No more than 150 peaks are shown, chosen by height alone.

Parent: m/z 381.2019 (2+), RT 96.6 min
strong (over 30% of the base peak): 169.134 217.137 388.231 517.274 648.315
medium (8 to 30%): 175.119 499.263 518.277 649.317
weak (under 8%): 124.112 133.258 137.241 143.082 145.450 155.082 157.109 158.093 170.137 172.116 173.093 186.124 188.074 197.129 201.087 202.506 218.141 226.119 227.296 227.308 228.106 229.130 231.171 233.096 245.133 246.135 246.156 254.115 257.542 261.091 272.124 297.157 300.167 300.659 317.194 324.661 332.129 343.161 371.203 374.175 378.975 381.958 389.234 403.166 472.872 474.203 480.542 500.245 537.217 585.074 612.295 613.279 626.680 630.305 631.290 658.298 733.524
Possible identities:
1. IMEAAAR - very strong, 99%
Formula: C31H56N10O10S; Bond coverage: 6 of 6; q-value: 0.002; Precursor neutral mass: 760.389 Da; Peptide ends: one end was not made by the enzyme
Peak annotations:
143.082	internal-AA
157.109	y1-H2O
158.093	y1-NH3
173.093	internal-EA-CO
175.119	y1
201.087	internal-EA
217.137	a2
218.141	a2 isotope
229.130	y2-NH3
233.096	internal-ME-CO
245.133	b2
246.135	b2 isotope
246.156	y2
254.115	internal-EAA-H2O
261.091	internal-ME
272.124	internal-EAA
300.167	y3-NH3
317.194	y3
324.661	y6++
332.129	internal-MEA
343.161	internal-EAAA
371.203	y4-NH3
374.175	b3
388.231	y4
389.234	y4 isotope
403.166	internal-MEAA
499.263	y5-H2O
500.245	y5-NH3
517.274	y5
518.277	y5 isotope
630.305	y6-H2O
631.290	y6-NH3
648.315	y6
649.317	y6 isotope

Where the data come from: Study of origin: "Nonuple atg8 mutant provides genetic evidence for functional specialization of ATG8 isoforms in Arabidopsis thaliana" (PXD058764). This sample is of Arabidopsis thaliana origin. Recorded for this sample: strain: Col-0; material: seedlings, 7-day-old; extract: streptavidin pull-down of biotinylated proteins, on-bead trypsin digest. For digestion, trypsin was used. The instrument in this experiment was Orbitrap Exploris 480; ions were fragmented by HCD.